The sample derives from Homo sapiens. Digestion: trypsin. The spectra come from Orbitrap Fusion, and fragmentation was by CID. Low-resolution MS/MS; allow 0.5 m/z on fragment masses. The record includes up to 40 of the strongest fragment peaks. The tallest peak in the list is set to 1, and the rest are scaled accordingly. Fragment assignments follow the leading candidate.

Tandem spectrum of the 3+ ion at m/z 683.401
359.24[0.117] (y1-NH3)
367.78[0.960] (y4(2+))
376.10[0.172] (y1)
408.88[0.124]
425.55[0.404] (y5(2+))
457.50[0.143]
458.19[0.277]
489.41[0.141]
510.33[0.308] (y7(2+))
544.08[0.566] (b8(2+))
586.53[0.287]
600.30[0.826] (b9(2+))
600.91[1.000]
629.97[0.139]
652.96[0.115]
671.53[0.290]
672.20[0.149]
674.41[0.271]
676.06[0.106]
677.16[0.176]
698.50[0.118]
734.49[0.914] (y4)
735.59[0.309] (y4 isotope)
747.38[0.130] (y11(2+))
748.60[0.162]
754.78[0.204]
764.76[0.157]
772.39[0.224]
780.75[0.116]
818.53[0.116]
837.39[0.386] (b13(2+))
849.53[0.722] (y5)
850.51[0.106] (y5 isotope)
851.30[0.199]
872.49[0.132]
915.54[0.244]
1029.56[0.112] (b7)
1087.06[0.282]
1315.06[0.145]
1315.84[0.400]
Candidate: (tmt)-VLLM(ox)LVDGIDPNFK(tmt)
Probability correct: 90%
PTMs: a TMT 6/10/11-plex tag on the N-terminus, oxidation on M4 and a TMT 6/10/11-plex tag on K14
Calculated mass: 2047.1793 Da
Share of listed intensity explained: 51%
Cleavages seen: 6 of 13
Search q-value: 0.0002
Organism: Homo sapiens
Stretches of unproven order: V1-L3, M4-D7, P11-F13